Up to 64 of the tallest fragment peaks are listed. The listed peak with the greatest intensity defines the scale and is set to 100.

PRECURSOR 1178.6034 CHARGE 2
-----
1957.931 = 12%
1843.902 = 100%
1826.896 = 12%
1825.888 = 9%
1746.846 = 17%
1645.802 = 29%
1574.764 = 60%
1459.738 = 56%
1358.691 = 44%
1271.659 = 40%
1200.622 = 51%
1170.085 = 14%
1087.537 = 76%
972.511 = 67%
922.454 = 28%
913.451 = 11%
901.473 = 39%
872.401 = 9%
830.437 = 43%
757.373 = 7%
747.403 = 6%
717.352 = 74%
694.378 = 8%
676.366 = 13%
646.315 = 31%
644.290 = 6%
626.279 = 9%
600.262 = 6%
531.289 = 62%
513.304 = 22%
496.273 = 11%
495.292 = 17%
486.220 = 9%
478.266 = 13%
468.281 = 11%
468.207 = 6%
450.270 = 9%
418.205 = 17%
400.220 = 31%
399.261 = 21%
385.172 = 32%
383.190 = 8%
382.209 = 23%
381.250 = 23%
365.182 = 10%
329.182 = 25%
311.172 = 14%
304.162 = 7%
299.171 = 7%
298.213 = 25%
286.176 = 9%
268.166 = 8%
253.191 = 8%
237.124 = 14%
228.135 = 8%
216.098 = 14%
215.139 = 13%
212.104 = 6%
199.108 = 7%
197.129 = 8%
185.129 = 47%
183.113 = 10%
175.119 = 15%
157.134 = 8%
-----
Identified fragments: 175.119 y1 +R | 304.162 y2 +E | 418.205 y3 +N | 531.289 y4 +L | 646.315 y5 +D | 717.352 y6 +A | 830.437 y7 +I | 901.473 y8 +A | 972.511 y9 +A | 1087.537 y10 +D | 1200.622 y11 +I | 1271.659 y12 +A | 1358.691 y13 +S | 1459.738 y14 +T | 1574.764 y15 +D | 1645.802 y16 +A | 1746.846 y17 +T | 1843.902 y18 +P | 922.454 y18^2 | 1957.931 y19 +N | 185.129 b2 +LA | 298.213 b3 +I | 399.261 b4 +T | 513.304 b5 +N | 913.451 y18-H2O^2 | 381.250 b4-H2O | 495.292 b5-H2O | 496.273 b5-NH3 | 694.378 b7-NH3 | 157.134 a2 | 1170.085 precursor-NH3^2 | 197.129 internal IT-H2O | 199.108 internal PT | 212.104 internal NP | 215.139 internal IT | 216.098 internal TN | 228.135 internal LN | 268.166 internal AIT-H2O | 286.176 internal AIT | 311.172 internal ITN-H2O | 329.182 internal ITN | 385.172 internal PTAD | 400.220 internal AITN | 486.220 internal PTADT
Leading candidate: LAITNPTADTSAIDAAIADLNER
Est. probability: 99%
Monoisotopic mass: 2355.1918 Da | Mass error: +0.2 ppm | Intensity explained: 87% | Cleavages seen: 21 of 22 | Protein: Nesprin-1-like (LOC116308019, A0A6P8J3K3) | Precursor neutral mass: 2355.192 Da | Residues whose order the peaks leave open: L1-A2

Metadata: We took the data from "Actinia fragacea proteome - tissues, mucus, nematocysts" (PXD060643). The specimen is from Actinia fragacea. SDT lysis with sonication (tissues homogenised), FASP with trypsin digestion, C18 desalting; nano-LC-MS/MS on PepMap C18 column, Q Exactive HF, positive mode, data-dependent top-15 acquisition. Experimental condition: extract: SDT buffer protein extract, trypsin digest. Cleavage enzyme: trypsin. Spectra from Q Exactive HF, fragmentation method HCD.